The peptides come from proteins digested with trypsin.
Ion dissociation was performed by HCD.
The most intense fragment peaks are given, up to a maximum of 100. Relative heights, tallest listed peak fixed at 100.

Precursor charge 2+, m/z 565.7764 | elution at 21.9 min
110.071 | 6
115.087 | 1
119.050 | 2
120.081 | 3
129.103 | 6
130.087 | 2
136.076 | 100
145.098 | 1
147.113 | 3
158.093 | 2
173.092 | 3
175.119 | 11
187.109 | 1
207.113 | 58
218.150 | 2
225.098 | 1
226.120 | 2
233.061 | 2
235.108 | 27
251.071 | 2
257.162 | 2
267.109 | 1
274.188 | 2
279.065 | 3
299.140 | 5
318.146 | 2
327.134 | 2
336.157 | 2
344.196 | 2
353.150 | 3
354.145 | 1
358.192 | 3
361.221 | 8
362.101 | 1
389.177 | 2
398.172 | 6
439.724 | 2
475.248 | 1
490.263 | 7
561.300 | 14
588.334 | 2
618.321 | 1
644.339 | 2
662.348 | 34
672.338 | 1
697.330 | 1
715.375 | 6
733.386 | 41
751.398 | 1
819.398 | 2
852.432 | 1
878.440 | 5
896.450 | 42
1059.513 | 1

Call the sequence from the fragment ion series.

Since the precursor at m/z 565.7764 has charge 2+, its neutral mass is 1129.538 Da.

Reading from the C-terminal end, the y series starts at water plus a proton (19.018):
y1 175.119: +156.101 = R
y2 274.188: +99.069 = V
y3 361.221: +87.033 = S
y4 490.263: +129.042 = E
y5 561.300: +71.037 = A
y6 662.348: +101.048 = T
y7 733.386: +71.038 = A
y8 896.450: +163.064 = Y
y9 1059.513: +163.063 = Y
What remains between the final y ion and the whole peptide (MH+)? 71.03 = A

Series: b; read from: N-terminus; start: a proton (1.007):
b2 235.108: +234.101 = a gap that fits A + Y, or F + S, or H + P (order open)
b3 398.172: +163.064 = Y

matched_peptide = AYYATAESVR; calculated_mass = 1129.540 Da.

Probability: 99%
Matched peaks:
- immonium Y, 136.076
- internal-AT-CO, 145.098
- y1-NH3, 158.093
- internal-AT, 173.092
- y1, 175.119
- internal-SV, 187.109
- a2, 207.113
- b2, 235.108
- y2-NH3, 257.162
- y2, 274.188
- internal-YY-CO, 299.140
- internal-YAT-H2O, 318.146
- internal-YY, 327.134
- internal-YAT, 336.157
- y3-NH3, 344.196
- y7-H2O(2+), 358.192
- y3, 361.221
- b3, 398.172
- y8-H2O(2+), 439.724
- y4, 490.263
- y5, 561.300
- y6-H2O, 644.339
- y6, 662.348
- y7-H2O, 715.375
- y7, 733.386
- y8-H2O, 878.440
- y8, 896.450
- y9, 1059.513